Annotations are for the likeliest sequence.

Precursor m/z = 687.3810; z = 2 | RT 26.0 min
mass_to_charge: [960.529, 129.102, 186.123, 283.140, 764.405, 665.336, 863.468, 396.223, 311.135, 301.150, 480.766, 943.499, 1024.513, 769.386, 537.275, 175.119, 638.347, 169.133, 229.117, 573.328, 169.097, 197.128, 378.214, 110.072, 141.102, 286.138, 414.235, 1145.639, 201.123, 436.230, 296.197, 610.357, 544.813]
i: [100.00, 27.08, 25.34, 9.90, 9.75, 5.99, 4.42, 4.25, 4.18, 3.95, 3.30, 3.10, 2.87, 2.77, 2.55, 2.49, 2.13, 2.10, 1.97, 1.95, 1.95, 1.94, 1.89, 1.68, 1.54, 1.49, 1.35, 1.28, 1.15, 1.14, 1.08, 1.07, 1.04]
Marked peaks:
y1 +R: 175.119
y3 +FN: 436.230
y4 +T: 537.275
y5 +Q: 665.336
y6 +V: 764.405
y7 +V: 863.468
y8 +P: 960.529
y8++: 480.766
y9++ +K: 544.813
y10 +G: 1145.639
y10++: 573.328
b2 +LD: 229.117
b3 +G: 286.138
b4 +K: 414.235
b6 +PV: 610.357
y8-NH3: 943.499
b4-H2O: 396.223
a2: 201.123
int. PV-CO: 169.133
int. GK: 186.123
int. PV: 197.128
int. PVV: 296.197
int. DGK: 301.150
Proposed sequence: LDGKPVVQTFNR
Probability correct: 99%
PTMs: none
Precursor error: +0.8 ppm
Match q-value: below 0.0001
Observed mass: 1372.747 Da

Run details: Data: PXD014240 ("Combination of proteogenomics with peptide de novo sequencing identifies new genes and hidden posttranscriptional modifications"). The sample was sourced from Sordaria macrospora. Experimental condition: strain: R19027 (wild type); genotype: wild type; genome: PRJNA391581; material: mycelium; time: 7 days; medium: BMM liquid medium; method: trypsin digestion, pH 8. Cleaved with trypsin.